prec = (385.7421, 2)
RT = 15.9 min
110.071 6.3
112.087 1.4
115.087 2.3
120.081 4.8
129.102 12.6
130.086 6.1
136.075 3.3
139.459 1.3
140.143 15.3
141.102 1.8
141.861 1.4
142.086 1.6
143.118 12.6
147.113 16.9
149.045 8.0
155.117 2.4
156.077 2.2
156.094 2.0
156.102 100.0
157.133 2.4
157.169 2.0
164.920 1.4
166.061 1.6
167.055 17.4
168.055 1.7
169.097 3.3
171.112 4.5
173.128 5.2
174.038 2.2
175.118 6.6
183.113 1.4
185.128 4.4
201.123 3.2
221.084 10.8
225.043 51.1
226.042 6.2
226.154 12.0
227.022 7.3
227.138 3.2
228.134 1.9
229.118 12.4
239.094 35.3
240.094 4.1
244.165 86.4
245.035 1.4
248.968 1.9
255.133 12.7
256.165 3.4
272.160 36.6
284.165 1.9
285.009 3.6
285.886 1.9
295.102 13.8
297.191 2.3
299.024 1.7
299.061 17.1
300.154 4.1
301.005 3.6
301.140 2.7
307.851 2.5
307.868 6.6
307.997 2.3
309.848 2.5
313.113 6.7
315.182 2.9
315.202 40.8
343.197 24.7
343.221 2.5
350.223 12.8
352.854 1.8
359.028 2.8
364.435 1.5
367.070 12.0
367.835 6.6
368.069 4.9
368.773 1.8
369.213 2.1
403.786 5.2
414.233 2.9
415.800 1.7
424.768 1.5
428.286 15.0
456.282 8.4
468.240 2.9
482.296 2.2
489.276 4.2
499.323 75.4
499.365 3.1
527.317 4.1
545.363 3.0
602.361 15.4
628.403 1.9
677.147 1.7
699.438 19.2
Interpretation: K(lac)AAALPK 85%; or AK(lac)AALPK 5%
The order of two neighbouring residues is in doubt.
Modifications: lactylation on K1 | Molecular formula: C35H63N9O10 | Calculated mass: 769.4698 Da | Backbone bonds with an ion: 5 of 6 | Neutral mass: 769.470 Da | Order not fixed by the main ion series: K1-A2
Fragment assignments for the first candidate:
129.10	y1-H2O
130.09	y1-NH3
147.11	y1
173.13	a1
226.15	y2-H2O
227.14	y2-NH3
244.17	y2
255.13	b2-NH3
256.17	int AAL
272.16	b2
315.20	a3
343.20	b3
414.23	b4
428.29	y4
482.30	y5-NH3
499.32	y5
527.32	b5

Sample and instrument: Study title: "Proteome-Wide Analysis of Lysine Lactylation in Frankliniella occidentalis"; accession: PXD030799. Origin (species): Frankliniella sp. BIOUG14947-G11. Sample details: material: whole insect; extract: anti-lactyllysine immunoaffinity enrichment. The protein sample was treated with trypsin for digestion. Spectra were acquired by HCD fragmentation; the instrument was Q Exactive HF.